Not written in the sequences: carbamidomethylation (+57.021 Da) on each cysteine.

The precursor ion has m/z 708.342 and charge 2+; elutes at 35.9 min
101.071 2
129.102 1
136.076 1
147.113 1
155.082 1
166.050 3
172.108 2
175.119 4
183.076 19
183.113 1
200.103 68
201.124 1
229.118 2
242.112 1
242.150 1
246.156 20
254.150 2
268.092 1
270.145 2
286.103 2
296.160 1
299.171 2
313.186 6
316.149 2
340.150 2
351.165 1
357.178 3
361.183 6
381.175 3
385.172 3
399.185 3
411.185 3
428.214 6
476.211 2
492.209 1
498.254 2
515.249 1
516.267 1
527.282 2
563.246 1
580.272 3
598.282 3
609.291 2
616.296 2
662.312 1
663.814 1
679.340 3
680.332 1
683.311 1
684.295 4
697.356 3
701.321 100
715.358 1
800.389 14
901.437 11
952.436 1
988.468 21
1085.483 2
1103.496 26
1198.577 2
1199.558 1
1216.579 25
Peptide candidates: {"AQLDSTVPQDDAR": "99%"}
Chemical formula: C57H94N18O24
Monoisotopic mass: 1414.6688 Da
Fragment matches: 175.119 y1+; 246.156 y2+; 361.183 y3+; 476.211 y4+; 701.321 y6+; 351.165 y6++; 800.389 y7+; 901.437 y8+; 988.468 y9+; 1103.496 y10+; 1216.579 y11+; 200.103 b2+; 313.186 b3+; 428.214 b4+; 515.249 b5+; 616.296 b6+; 715.358 b7+; 683.311 y6-H2O+; 684.295 y6-NH3+; 1085.483 y10-H2O+; 1198.577 y11-H2O+; 1199.558 y11-NH3+; 663.814 y12-H2O++; 183.076 b2-NH3+; 296.160 b3-NH3+; 411.185 b4-NH3+; 598.282 b6-H2O+; 697.356 b7-H2O+; 172.108 a2+; 183.113 int TV-H2O; 201.124 int TV; 229.118 int LD; 242.150 int QL; 316.149 int LDS; 357.178 int QLD; 101.071 immonium Q

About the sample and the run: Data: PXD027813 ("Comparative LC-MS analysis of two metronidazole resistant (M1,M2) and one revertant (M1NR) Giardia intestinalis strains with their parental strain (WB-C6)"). Derived from Giardia lamblia ATCC 50803. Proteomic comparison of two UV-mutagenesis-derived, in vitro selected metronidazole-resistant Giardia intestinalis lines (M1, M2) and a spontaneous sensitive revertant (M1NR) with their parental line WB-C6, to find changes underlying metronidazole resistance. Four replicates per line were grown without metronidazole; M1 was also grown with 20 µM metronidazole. Conditions of this sample: material: trophozoite cells; medium: TYI-S-33; strain: WB-C6; genotype: parental, metronidazole sensitive. Proteins were digested with trypsin. Peptides were fragmented with HCD and the spectra were recorded on Q Exactive Plus.